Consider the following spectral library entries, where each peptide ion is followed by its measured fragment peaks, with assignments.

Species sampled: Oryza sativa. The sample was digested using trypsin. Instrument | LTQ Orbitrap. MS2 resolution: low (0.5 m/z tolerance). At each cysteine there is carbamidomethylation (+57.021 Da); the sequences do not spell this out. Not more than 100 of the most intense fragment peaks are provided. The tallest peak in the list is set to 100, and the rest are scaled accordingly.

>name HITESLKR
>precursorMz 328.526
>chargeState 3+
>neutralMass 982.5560
110.15,"20" = H immonium
129.14,"2"
130.12,"7"
147.16,"5"
149.77,"3"
152.90,"4"
154.06,"3"
175.10,"10" = y1
176.12,"3"
185.08,"2"
186.88,"3"
201.45,"5"
203.19,"2"
208.86,"9" = y3(2+)
214.77,"14"
216.11,"15"
220.68,"5"
223.25,"18" = a2
226.31,"2"
229.10,"5"
232.07,"3"
234.04,"6"
234.71,"7"
242.25,"2"
243.03,"3"
244.21,"3"
251.08,"34" = b2
252.19,"100" = y4(2+)
253.94,"3"
255.77,"3"
261.76,"4"
264.92,"5"
266.24,"2"
269.73,"5"
284.97,"3"
303.25,"26" = y2
304.32,"2"
306.79,"4"
308.80,"9"
310.03,"11"
310.83,"7"
311.50,"10"
313.12,"2"
314.24,"8"
315.99,"47"
316.85,"22"
318.56,"14"
319.82,"13"
321.68,"9"
322.74,"4"
334.45,"3"
343.03,"3"
345.44,"6"
349.95,"3"
352.25,"3" = b3
358.26,"8"
362.30,"3"
367.24,"21" = y6(2+)
367.86,"2"
375.25,"5"
377.87,"4"
393.37,"12"
394.50,"9"
402.08,"6"
403.32,"4"
405.28,"14" = b7(2+)
406.15,"3"
409.30,"3"
412.95,"8"
414.82,"12"
416.29,"13" = y3
423.82,"47" = y7(2+)
425.19,"9"
432.44,"7"
433.59,"2"
436.87,"5"
441.54,"49"
442.43,"5"
455.94,"4"
460.96,"3"
462.39,"2"
481.25,"13" = b4
503.47,"12" = y4
507.16,"6"
508.16,"10"
509.29,"6"
517.46,"4"
518.69,"5"
526.21,"2"
542.63,"3"
566.38,"2"
568.50,"8"
581.42,"3"
632.50,"2"
//
Match confidence: 99%

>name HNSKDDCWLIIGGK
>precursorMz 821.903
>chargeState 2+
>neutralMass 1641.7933
252.22,"14" = b2
254.17,"6"
261.27,"22" = y3
291.32,"7"
321.06,"9" = b3-18
374.33,"41" = y4
449.32,"10" = b4-18
487.36,"19" = y5
508.32,"7"
545.28,"7"
560.23,"8"
564.31,"17" = b5-18
578.53,"9"
582.25,"10" = b5
600.59,"18" = y6
622.97,"7"
623.90,"8"
626.57,"23"
635.38,"29" = b10(2+)
649.80,"7"
652.93,"14" = y11(2+)
654.99,"8"
661.13,"7"
663.96,"14"
665.15,"9"
674.31,"10"
677.73,"11"
678.68,"7"
679.46,"6"
680.51,"16"
682.71,"8"
691.86,"20"
696.42,"9" = y12(2+)
697.52,"54"
706.73,"9"
720.39,"7"
724.87,"7"
735.78,"8"
740.27,"7"
744.38,"14"
745.09,"10"
748.08,"6"
749.17,"16"
753.48,"87" = y13(2+)
754.51,"11"
755.70,"6"
758.12,"9"
763.21,"6"
764.36,"14"
766.66,"9"
772.38,"26"
776.28,"13"
777.40,"30"
786.24,"17" = y7
787.03,"7"
791.97,"6"
795.38,"15"
796.01,"11"
803.67,"73"
804.48,"100"
805.45,"14"
813.09,"8" = p-18(2+)
856.99,"6"
867.51,"13"
880.89,"7"
931.37,"11"
946.37,"56" = y8
947.40,"11" = y8 13C
1018.91,"7"
1037.05,"9"
1043.38,"24" = b8
1044.46,"8"
1047.32,"7"
1061.48,"42" = y9
1079.54,"41"
1114.38,"12"
1131.48,"8"
1132.38,"7"
1138.97,"20"
1139.74,"10"
1156.38,"30" = b9
1157.63,"7"
1176.30,"48" = y10
1177.56,"8"
1210.21,"6"
1245.64,"11"
1252.30,"17"
1269.48,"79" = b10
1270.58,"8" = b10 13C
1304.54,"21" = y11
1364.26,"10"
1365.49,"23" = b11-17
1382.57,"74" = b11
1383.61,"11" = b11 13C
1391.58,"100" = y12
1392.63,"14" = y12 13C
1440.03,"7"
1496.31,"6"
1505.65,"7" = y13
1517.35,"10"
//
Match confidence: 99%

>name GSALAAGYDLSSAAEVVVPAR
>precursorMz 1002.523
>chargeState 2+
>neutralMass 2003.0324
343.26,"25" = y3
355.18,"2"
442.40,"16" = y4
453.38,"3"
520.29,"3"
541.32,"8" = y5
579.28,"2"
597.46,"2"
640.44,"7" = y6
648.36,"16" = y13-18(2+)
673.42,"2" = b8-18
691.49,"4"
710.50,"3"
735.31,"3"
744.03,"3"
759.11,"2"
761.51,"13"
769.51,"3" = y7
770.51,"6"
784.98,"2"
788.31,"5" = b9-18
789.08,"3"
805.61,"3"
806.36,"7" = b9
832.41,"2"
840.50,"4" = y8
857.07,"3"
858.54,"3"
875.04,"3"
891.53,"3"
901.26,"9" = b10-18
902.26,"5" = b10-18 13C
912.62,"3"
919.35,"34" = b10
920.25,"12" = b10 13C
967.15,"3"
980.82,"2"
984.67,"100"
985.53,"13"
986.60,"5"
1024.46,"3"
1049.57,"37"
1050.57,"5"
1085.52,"19" = y11
1086.55,"10" = y11 13C
1106.46,"3"
1107.55,"3"
1145.42,"3"
1146.63,"8" = b13-18
1162.71,"3"
1164.49,"3" = b13
1198.86,"4"
1199.68,"3"
1236.36,"2"
1277.65,"3"
1298.46,"2"
1313.57,"12" = y13
1314.58,"4" = y13 13C
1332.07,"2"
1364.43,"3"
1476.89,"3"
1497.55,"7"
1498.39,"2"
1515.60,"4"
1526.47,"5"
1527.60,"4"
1534.01,"4"
1534.92,"3"
1544.32,"4"
1545.80,"4"
1562.56,"16" = b17
1563.65,"4" = b17 13C
1566.84,"2"
1568.44,"3"
1604.93,"3"
1605.87,"2"
1607.75,"2"
1625.47,"9"
1626.69,"8"
1643.72,"5" = b18-18
1661.56,"29" = b18
1662.57,"24" = b18 13C
//
Match confidence: 99%

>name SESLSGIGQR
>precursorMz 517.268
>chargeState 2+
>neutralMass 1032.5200
171.05,"3"
175.27,"6"
189.18,"7"
199.16,"2" = b2-18
201.24,"2"
217.02,"16" = b2
240.11,"2"
272.17,"2"
276.08,"2" = a3
286.12,"5"
288.19,"6"
303.21,"7" = y2
304.17,"7"
324.88,"6"
343.21,"2"
353.16,"2"
360.26,"58" = y3
369.25,"17"
370.33,"6"
371.14,"8"
381.12,"3"
387.26,"5"
389.10,"3" = a4
391.29,"2"
398.99,"18" = b4-18
400.22,"17"
403.77,"3"
408.58,"2"
409.24,"8" = y8(2+)
415.91,"2"
417.08,"9" = b4
423.31,"2"
430.27,"4"
432.22,"4"
434.61,"4"
439.88,"2"
451.77,"3"
452.52,"2"
454.11,"6"
459.53,"2"
466.52,"2"
467.76,"12"
468.57,"2"
472.77,"3"
473.43,"9" = y4
476.25,"2"
482.13,"3"
484.38,"2"
485.28,"2"
486.10,"10" = b5-18
487.11,"2" = b5-18 13C
490.78,"4"
498.33,"6"
499.36,"24"
501.77,"4"
504.16,"17" = b5
505.50,"2"
508.15,"100" = p-18(2+)
508.95,"7"
530.31,"47" = y5
543.08,"5"
547.94,"8"
548.80,"2"
561.13,"4" = b6
597.53,"2"
599.26,"4" = y6-18
608.91,"2"
617.34,"70" = y6
618.27,"2" = y6 13C
627.19,"3"
636.82,"2"
638.07,"8"
645.23,"4"
646.27,"7"
656.28,"17" = b7-18
657.55,"2"
662.03,"3"
663.11,"8"
664.04,"5"
673.67,"5"
674.28,"21" = b7
675.19,"4" = b7 13C
701.47,"2"
706.30,"2"
713.15,"3"
730.30,"15" = y7
731.39,"5"
734.40,"10"
770.27,"3"
771.39,"4"
772.36,"2"
799.49,"4"
806.29,"10"
807.13,"2"
817.46,"80" = y8
841.39,"4" = b9-18
859.16,"10" = b9
863.39,"13"
900.34,"6"
934.53,"2"
//
Match confidence: 99%

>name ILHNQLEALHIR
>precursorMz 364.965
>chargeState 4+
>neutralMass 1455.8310
110.03,"1"
120.09,"6"
129.05,"1"
175.11,"3" = y1
185.14,"3"
199.18,"1"
213.22,"11" = y3(2+)
227.09,"1"
233.12,"25"
234.18,"1"
240.96,"1"
247.08,"1"
248.22,"4"
251.25,"6"
252.24,"2"
261.04,"35"
269.89,"2"
276.15,"1"
286.62,"1"
288.38,"9" = y2
289.76,"1"
294.52,"2"
303.74,"5" = b5(2+)
305.25,"2" = y5(2+)
319.35,"1"
321.29,"3"
329.38,"4"
337.91,"6"
339.98,"1"
343.42,"2"
346.32,"12" = b3-18
347.19,"3"
349.49,"2"
351.69,"7"
353.77,"4"
355.37,"2"
356.52,"8"
369.80,"4" = y6(2+)
403.81,"2"
405.38,"2"
408.23,"2" = y3-17
411.02,"17" = y10(3+)
416.24,"3"
425.29,"9" = y3
426.29,"17" = y7(2+)
431.52,"1"
432.34,"3"
433.26,"2"
437.02,"2"
443.05,"18" = y11-18(3+) or y11-17(3+)
448.72,"93" = y11(3+)
449.68,"2"
450.43,"7"
452.04,"2"
453.31,"2"
468.33,"100"
481.44,"1"
493.24,"2"
516.38,"25"
521.02,"1"
530.00,"1"
538.39,"3" = y4
546.39,"2"
547.44,"5" = y9(2+)
554.46,"1"
570.32,"1"
571.57,"2"
581.24,"5"
589.35,"2"
606.34,"7" = b5
609.64,"2"
629.41,"1"
851.59,"1"
//
Match confidence: 99%

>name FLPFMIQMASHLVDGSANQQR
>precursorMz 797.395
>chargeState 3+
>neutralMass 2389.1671
303.34,"4" = y2
333.24,"5"
371.91,"4"
380.80,"4"
431.40,"7" = y3
517.51,"3"
528.52,"4"
545.46,"18" = y4
546.43,"4" = y4 13C
554.87,"4"
616.37,"16" = y5
617.36,"5" = y5 13C
628.67,"5"
630.67,"7"
632.47,"5"
636.47,"5" = b5
643.46,"13" = b11-18(2+)
650.13,"3"
652.29,"24" = b11(2+)
653.20,"7"
679.61,"4"
682.25,"3"
684.68,"5"
685.73,"8"
686.54,"9" = y6-17
694.73,"4"
695.49,"6"
699.01,"14"
701.57,"9"
703.38,"9" = y6
704.59,"7"
705.22,"41"
708.91,"25" = b12(2+)
710.76,"41" = y19(3+)
712.49,"4"
726.54,"3"
730.29,"4"
731.18,"4"
743.73,"7"
744.73,"11"
749.49,"4"
757.40,"4"
758.42,"100" = b13(2+)
759.39,"7"
760.59,"15" = y7
761.61,"7" = y7 13C
762.79,"10"
771.40,"3"
773.85,"6"
779.24,"9"
780.07,"7"
785.45,"21"
786.23,"6"
788.03,"5"
813.78,"4"
815.94,"17" = b14(2+)
828.39,"4"
830.62,"9"
831.83,"3"
844.38,"17" = b15(2+)
857.29,"14"
858.40,"11"
865.54,"5"
874.89,"5"
875.55,"48" = y8
876.48,"17" = y8 13C
878.32,"8" = y16(2+)
879.19,"14" = b16-18(2+)
887.83,"22"
888.67,"7"
914.52,"39" = b17-18(2+)
920.08,"3"
923.56,"8" = b17(2+)
924.74,"3"
938.54,"3"
943.84,"9" = y17(2+)
944.74,"4"
946.11,"9"
971.46,"5"
974.59,"6" = y9
980.74,"6"
1032.85,"3"
1036.05,"4"
1044.71,"24" = b19(2+)
1046.19,"3"
1049.42,"3"
1056.88,"24" = y19-18(2+)
1059.77,"4"
1065.37,"17"
1066.13,"36"
1067.42,"5"
1083.59,"4"
1108.87,"15" = b20(2+)
1122.89,"7"
1242.75,"3"
1260.31,"9"
1261.65,"3"
1304.68,"4"
1417.31,"3"
1515.62,"5"
//
Match confidence: 99%